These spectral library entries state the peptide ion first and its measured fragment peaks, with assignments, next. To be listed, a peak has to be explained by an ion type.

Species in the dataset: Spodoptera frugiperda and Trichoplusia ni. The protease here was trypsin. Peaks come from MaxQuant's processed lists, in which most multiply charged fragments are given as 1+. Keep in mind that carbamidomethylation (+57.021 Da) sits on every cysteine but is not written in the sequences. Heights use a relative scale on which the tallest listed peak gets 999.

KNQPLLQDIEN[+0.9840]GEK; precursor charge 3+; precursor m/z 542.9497
129.102 502 y1-H2O+
130.087 163 y1-NH3+
147.113 524 y1+
333.181 154 y3+
339.202 121 b6-NH3++
371.202 424 b3+
448.206 530 y4+
563.331 156 b5-H2O+
564.322 141 b5-NH3+
577.249 601 y5+
581.343 812 b5+
690.333 158 y6+
694.430 176 b6+
805.356 999 y7+
915.393 125 y8-H2O+
916.391 404 y8-NH3+
933.412 456 y8+
937.523 119 b8+
Certainty: almost certain, 98%